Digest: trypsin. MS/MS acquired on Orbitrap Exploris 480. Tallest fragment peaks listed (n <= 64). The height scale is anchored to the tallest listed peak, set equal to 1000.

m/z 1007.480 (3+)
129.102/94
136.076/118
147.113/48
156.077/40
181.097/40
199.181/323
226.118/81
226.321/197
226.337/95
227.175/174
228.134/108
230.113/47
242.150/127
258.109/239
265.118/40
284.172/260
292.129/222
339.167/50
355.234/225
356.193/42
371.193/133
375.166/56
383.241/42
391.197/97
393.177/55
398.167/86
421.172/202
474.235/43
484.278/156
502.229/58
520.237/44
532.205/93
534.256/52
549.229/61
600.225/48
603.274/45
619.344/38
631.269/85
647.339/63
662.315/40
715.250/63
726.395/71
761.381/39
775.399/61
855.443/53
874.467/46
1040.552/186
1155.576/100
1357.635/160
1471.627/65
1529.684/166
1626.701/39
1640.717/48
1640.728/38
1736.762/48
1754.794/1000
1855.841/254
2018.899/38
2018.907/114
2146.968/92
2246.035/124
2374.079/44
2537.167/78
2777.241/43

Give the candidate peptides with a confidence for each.
ILQEYQVQYTPQGDSDDGKENQTVHK
ID confidence: confident, 99%

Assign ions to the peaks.
129.102 y1-H2O; 136.076 immonium Y; 147.113 y1; 199.181 a2; 226.118 int(PQ); 227.175 b2; 228.134 int(QV); 230.113 int(QT); 242.150 int(LQ); 258.109 int(QE); 265.118 int(YT); 284.172 y2; 292.129 int(YQ); 355.234 b3; 356.193 int(QVQ); 371.193 int(LQE); 375.166 int(QYT-H2O); 383.241 y3; 391.197 int(YQV); 393.177 int(QYT); 398.167 int(PQGD); 421.172 int(QEY); 484.278 b4; 520.237 int(EYQV); 534.256 int(LQEY); 549.229 int(QEYQ); 600.225 int(PQGDSD); 619.344 a5; 647.339 b5; 726.395 y6; 775.399 b6; 874.467 b7; 1040.552 y9; 1155.576 y10; 1357.635 y12; 1529.684 y14; 1640.717 y15-NH3; 1754.794 y16; 1855.841 y17; 2018.907 y18; 2146.968 y19; 2246.035 y20; 2374.079 y21; 2537.167 b22; 2777.241 y24-NH3

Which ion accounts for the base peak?
m/z 1754.794: y16, the last 16 residues (PQGDSDDGKENQTVHK), charge 1+.

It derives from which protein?
Glutaminase kidney isoform, mitochondrial (Gls, P13264), residues 643 to 668.

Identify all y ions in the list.
y1, y2, y3, y6, y9, y10, y12, y14, y16, y17, y18, y19, y20 and y21.